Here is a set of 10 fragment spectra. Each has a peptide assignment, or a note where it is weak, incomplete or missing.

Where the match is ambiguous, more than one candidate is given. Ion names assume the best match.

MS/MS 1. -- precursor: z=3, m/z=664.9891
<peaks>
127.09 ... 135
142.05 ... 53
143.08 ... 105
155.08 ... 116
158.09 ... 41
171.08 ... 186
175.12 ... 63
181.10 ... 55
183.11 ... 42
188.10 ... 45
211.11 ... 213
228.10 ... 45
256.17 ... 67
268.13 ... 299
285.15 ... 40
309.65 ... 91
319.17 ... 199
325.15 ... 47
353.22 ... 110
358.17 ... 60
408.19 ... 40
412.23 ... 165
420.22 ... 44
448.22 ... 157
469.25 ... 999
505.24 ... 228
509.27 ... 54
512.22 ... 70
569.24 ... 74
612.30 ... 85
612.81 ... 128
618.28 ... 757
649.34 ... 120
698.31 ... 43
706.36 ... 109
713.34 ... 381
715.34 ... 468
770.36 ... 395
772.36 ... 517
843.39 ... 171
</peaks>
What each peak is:
ion	m/z
y1	175.12
y3	319.17
y4	448.22
y5	505.24
y6	618.28
y6^2+	309.65
y7	715.34
y7^2+	358.17
y8	772.36
y9	843.39
y13^2+	612.30
b3	412.23
b4	469.25
b6	713.34
b7	770.36
y1-NH3	158.09
y7-NH3	698.31
internal-GP-CO	127.09
internal-P(+15.99)G-CO	143.08
internal-GP	155.08
internal-P(+15.99)G	171.08
internal-PP(+15.99)-CO	183.11
internal-PP(+15.99)	211.11
internal-PP(+15.99)G	268.13
internal-GPP(+15.99)G	325.15
internal-PP(+15.99)GLAG	509.27
internal-PP(+15.99)GP(+15.99)M	512.22
internal-PP(+15.99)GP(+15.99)MG	569.24
y13^2+ isotope	612.81
Matches: {"(+144.10)-GPP(+15.99)GP(+15.99)MGPP(+15.99)GLAGPP(+15.99)GESGR": 0.40, "(+144.10)-GPP(+15.99)GPM(+15.99)GPP(+15.99)GLAGPP(+15.99)GESGR": 0.30}
The doubt is over which residue is modified.
Observed mass: 1991.945 Da

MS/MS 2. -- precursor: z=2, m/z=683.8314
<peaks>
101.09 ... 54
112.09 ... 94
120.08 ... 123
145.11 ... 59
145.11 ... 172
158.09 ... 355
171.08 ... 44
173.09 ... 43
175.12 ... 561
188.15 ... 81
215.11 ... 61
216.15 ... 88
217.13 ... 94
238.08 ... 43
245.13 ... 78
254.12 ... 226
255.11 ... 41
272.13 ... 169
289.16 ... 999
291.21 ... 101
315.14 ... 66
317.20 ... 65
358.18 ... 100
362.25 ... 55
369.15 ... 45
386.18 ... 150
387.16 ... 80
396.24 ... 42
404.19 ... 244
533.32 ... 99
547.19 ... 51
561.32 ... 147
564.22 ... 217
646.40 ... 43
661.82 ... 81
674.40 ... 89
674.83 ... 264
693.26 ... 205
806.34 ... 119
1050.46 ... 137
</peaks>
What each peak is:
ion	m/z
y1	175.12
y3	289.16
y4	404.19
y5	564.22
y6	693.26
y7	806.34
y9	1050.46
b2	317.20
b4	561.32
b5	674.40
y1-NH3	158.09
y2-NH3	215.11
y3-NH3	272.13
y4-H2O	386.18
y4-NH3	387.16
y5-NH3	547.19
b3-H2O	396.24
a1	188.15
a4	533.32
a5	646.40
p-H2O^2+	674.83
internal-PF-CO	217.13
internal-PF	245.13
imm R-NH3	112.09
imm F	120.08
Matches: {"(+144.10)-ATPFIEC(+57.02)N(+0.98)GGR": 0.99}
Molecular formula: C55[13C]3H91N16[15N]O19S
Theoretical neutral mass: 1365.6469 Da
Backbone bonds with an ion: 7 of 10
Observed mass: 1365.648 Da
Residues whose order the peaks leave open: A1-T2, P3-F4

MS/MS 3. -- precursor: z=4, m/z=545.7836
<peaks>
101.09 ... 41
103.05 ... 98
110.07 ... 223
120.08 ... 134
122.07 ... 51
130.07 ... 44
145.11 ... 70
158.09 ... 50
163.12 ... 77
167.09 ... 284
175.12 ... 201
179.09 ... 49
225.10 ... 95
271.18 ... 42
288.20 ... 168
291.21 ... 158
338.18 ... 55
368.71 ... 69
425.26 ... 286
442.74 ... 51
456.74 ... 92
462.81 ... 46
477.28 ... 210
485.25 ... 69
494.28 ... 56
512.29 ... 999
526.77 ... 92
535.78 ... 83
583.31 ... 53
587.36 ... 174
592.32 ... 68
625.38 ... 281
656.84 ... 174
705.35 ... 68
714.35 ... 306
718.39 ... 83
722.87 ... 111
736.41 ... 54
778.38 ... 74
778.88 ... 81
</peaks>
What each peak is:
ion	m/z
y1	175.12
y2	288.20
y3	425.26
y4	512.29
y5	625.38
b4	587.36
b5	718.39
b6^2+	456.74
b7^2+	485.25
b8^2+	535.78
b9^2+	592.32
b10^2+	656.84
b11^2+	714.35
b12^2+	778.38
y1-NH3	158.09
y2-NH3	271.18
y4-H2O	494.28
y6-NH3	736.41
y6-NH3^2+	368.71
y12-H2O^2+	722.87
b8-H2O^2+	526.77
b9-H2O^2+	583.31
b11-H2O^2+	705.35
internal-SH	225.10
internal-LSH	338.18
imm H	110.07
intact tag	145.11
b12^2+ isotope	778.88
Matches: {"(+144.10)-ISIEMH(+57.02)GTLEDQLSHLR": 0.90}
Molecular formula: C90[13C]3H154N27[15N]O30S
Theoretical neutral mass: 2179.1177 Da
Backbone bonds with an ion: 13 of 16
Observed mass: 2179.105 Da
Residues whose order the peaks leave open: I1-E4

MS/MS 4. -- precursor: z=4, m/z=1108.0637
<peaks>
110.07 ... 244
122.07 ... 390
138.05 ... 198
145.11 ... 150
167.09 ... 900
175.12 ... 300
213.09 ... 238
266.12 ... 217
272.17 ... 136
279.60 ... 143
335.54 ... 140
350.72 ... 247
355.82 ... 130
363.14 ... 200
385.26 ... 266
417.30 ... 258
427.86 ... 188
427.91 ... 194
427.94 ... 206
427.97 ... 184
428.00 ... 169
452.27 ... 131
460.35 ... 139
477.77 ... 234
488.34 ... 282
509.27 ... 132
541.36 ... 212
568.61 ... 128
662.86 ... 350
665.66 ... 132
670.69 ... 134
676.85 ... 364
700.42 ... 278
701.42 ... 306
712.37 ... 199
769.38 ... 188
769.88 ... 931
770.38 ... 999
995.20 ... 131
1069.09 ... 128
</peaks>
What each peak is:
ion	m/z
y1	175.12
y3	385.26
y4	541.36
b1	417.30
b2	488.34
b4	700.42
b4^2+	350.72
b10^2+	676.85
b11^2+	712.37
b12^2+	769.88
a2	460.35
imm H	110.07
intact tag	145.11
b12^2+ isotope	770.38
Matches: {"(+144.10)-K(+144.10)APDAGGC(+57.02)LH(+57.02)ADPDLGVLC(+57.02)PTGC(+57.02)QLQEALLQQERPIR": 0.35}
Observed mass: 4428.226 Da

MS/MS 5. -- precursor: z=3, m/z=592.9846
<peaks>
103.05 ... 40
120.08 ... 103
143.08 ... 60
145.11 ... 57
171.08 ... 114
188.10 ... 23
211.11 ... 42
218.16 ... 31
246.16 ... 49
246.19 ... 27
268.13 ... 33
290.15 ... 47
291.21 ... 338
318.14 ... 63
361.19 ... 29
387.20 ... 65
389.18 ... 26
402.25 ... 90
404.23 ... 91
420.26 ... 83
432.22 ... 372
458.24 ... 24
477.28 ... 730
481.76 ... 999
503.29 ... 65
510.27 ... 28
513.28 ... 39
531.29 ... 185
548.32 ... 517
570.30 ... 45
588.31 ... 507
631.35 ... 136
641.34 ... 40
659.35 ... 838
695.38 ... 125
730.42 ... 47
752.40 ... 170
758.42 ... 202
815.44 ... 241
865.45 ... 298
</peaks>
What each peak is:
ion	m/z
y1	291.21
y2	420.26
y3	477.28
y4	548.32
y5	695.38
y6	752.40
y7	865.45
y8^2+	481.76
y9^2+	510.27
b1	246.16
b3	432.22
b4	531.29
b5	588.31
b6	659.35
b7	758.42
b8	815.44
y2-H2O	402.25
b4-H2O	513.28
b5-H2O	570.30
b6-H2O	641.34
a1	218.16
a3	404.23
a4	503.29
a6	631.35
a7	730.42
internal-P(+15.99)G-CO	143.08
internal-P(+15.99)G	171.08
internal-PP(+15.99)	211.11
internal-GPP(+15.99)	268.13
internal-P(+15.99)GF	318.14
internal-P(+15.99)GFA	389.18
imm F	120.08
intact tag	145.11
Matches: {"(+144.10)-TGEVGAVGPP(+15.99)GFAGEK(+144.10)": 0.75}
Observed mass: 1775.932 Da

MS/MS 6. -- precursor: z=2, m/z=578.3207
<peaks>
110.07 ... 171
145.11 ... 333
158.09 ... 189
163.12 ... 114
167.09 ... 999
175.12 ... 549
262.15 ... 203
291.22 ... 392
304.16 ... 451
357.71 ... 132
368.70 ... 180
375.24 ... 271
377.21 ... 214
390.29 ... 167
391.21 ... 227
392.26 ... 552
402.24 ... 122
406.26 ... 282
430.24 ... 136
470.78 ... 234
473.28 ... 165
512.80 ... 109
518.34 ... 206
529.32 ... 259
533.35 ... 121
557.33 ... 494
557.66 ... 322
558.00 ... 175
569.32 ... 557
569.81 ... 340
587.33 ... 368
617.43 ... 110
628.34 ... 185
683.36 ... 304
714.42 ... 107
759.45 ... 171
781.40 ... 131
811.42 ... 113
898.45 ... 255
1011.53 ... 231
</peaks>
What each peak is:
ion	m/z
y1	175.12
y2	262.15
y3	375.24
y4	569.32
y5	683.36
y6	811.42
y7	898.45
b3	473.28
b4	587.33
b5	781.40
b5^2+	391.21
y1-NH3	158.09
p-NH3^2+	569.81
imm H	110.07
intact tag	145.11
Matches: {"(+144.10)-LSQNH(+57.02)ISR": 0.90}
Molecular formula: C45[13C]3H82N17[15N]O15
Theoretical neutral mass: 1154.6278 Da
Backbone bonds with an ion: 7 of 7
Observed mass: 1154.627 Da
Residues whose order the peaks leave open: none

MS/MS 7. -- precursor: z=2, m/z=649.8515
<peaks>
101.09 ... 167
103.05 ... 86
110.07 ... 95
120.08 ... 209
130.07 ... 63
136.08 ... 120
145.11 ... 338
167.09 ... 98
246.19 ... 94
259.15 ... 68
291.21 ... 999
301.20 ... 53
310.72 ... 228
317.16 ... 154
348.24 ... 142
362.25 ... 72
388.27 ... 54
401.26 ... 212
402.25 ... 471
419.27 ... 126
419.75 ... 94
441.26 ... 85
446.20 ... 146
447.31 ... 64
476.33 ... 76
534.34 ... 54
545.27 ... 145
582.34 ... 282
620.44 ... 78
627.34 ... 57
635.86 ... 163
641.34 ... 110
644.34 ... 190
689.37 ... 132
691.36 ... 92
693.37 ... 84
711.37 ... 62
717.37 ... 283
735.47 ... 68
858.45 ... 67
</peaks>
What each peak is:
ion	m/z
y1	291.21
y2	419.27
y3	582.34
y4	711.37
y5	858.45
b1	259.15
b3	441.26
b5	717.37
y2-H2O	401.26
y2-NH3	402.25
y4-H2O	693.37
a5	689.37
p-NH3^2+	641.34
imm F	120.08
imm Y	136.08
intact tag	145.11
Matches: {"(+144.10)-NS(-18.01)LFEYQK(+144.10)": 0.85}
Molecular formula: C55[13C]6H91N13[15N]2O16
Theoretical neutral mass: 1297.6910 Da
Backbone bonds with an ion: 6 of 7
Observed mass: 1297.688 Da
Residues whose order the peaks leave open: S2-L3

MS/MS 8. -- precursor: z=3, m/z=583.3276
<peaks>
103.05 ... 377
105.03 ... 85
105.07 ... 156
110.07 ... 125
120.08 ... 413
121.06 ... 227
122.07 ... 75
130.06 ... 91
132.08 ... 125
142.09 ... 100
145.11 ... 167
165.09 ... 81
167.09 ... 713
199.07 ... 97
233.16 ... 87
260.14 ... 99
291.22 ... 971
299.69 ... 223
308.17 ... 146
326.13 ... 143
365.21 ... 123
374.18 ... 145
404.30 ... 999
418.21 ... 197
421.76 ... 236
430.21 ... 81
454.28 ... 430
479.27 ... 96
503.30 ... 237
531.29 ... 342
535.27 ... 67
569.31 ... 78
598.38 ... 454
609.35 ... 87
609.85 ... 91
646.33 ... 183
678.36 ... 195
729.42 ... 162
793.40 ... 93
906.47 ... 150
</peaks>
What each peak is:
ion	m/z
y1	291.22
y2	404.30
y3	598.38
y3^2+	299.69
y4	729.42
y4^2+	365.21
y5^2+	421.76
y6^2+	479.27
y8^2+	609.35
b1	260.14
b3	418.21
b4	531.29
b5	678.36
b7	906.47
a4	503.30
internal-H(+57.02)L	308.17
internal-MH(+57.02)	326.13
imm H	110.07
imm F	120.08
intact tag	145.11
y8^2+ isotope	609.85
Matches: {"(+144.10)-DTGIFLDLMH(+57.02)LK(+144.10)": 0.90}
Molecular formula: C74[13C]6H130N18[15N]2O21S
Theoretical neutral mass: 1746.9582 Da
Backbone bonds with an ion: 10 of 11
Observed mass: 1746.961 Da
Residues whose order the peaks leave open: T2-G3

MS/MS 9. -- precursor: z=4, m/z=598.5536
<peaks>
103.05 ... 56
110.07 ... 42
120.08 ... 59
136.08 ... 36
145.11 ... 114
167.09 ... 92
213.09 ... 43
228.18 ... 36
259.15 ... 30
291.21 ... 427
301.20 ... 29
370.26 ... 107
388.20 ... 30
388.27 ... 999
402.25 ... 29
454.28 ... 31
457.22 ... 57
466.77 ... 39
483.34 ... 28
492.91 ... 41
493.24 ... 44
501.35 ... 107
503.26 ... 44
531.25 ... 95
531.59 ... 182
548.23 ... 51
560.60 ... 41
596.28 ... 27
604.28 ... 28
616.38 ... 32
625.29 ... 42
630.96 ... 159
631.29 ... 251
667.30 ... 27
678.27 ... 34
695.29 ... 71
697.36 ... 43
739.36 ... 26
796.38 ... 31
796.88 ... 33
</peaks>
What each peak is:
ion	m/z
y1	291.21
y2	388.27
y3	501.35
y4	616.38
b1	259.15
b2	388.20
b3	548.23
b4	695.29
b9^3+	492.91
b10^2+	796.38
b10^3+	531.25
b13^3+	630.96
y2-H2O	370.26
y3-H2O	483.34
a4	667.30
internal-PD	213.09
internal-K(+144.10)DD	503.26
imm H	110.07
imm F	120.08
intact tag	145.11
b9^3+ isotope	493.24
b10^3+ isotope	531.59
b13^3+ isotope	631.29
b10^2+ isotope	796.88
Matches: {"(+144.10)-NEC(+57.02)FLSH(+57.02)K(+144.10)DDSPDLPK(+144.10)": 0.60, "(+144.10)-NEC(+57.02)FLSHK(+144.10)DD(+57.02)SPDLPK(+144.10)": 0.05, "(+144.10)-NEC(+57.02)FLSHK(+144.10)D(+57.02)DSPDLPK(+144.10)": 0.05}
The doubt is over which residue is modified.
Observed mass: 2390.185 Da

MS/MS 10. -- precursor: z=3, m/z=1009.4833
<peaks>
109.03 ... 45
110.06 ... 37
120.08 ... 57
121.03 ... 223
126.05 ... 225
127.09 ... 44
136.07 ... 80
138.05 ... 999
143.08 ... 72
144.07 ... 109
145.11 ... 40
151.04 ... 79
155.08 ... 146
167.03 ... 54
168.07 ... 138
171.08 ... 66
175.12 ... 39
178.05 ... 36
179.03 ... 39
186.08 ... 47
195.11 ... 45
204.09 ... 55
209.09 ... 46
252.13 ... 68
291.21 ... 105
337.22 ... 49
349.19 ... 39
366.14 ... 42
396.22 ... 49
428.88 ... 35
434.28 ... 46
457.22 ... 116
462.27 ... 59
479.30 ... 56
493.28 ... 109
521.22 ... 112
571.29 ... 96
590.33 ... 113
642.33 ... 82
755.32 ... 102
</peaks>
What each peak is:
ion	m/z
y1	175.12
y5	571.29
y6	642.33
b4	521.22
b6	755.32
y4-NH3	457.22
imm Y	136.07
intact tag	145.11
Matches: {"(+144.10)-GGM(+15.99)DYAYIPPPGLQPEPGYGYAPNQGR with an M+1 precursor": 0.55}
Observed mass: 3025.428 Da (M+1 peak)

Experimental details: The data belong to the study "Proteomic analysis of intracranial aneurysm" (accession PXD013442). The sample comes from Homo sapiens. The sample: material: brain vessel tissue; groups in itraq mix: control and three intracranial aneurysm subgroups (pooled). Enzyme: trypsin. Fragmentation: HCD; instrument: LTQ Orbitrap.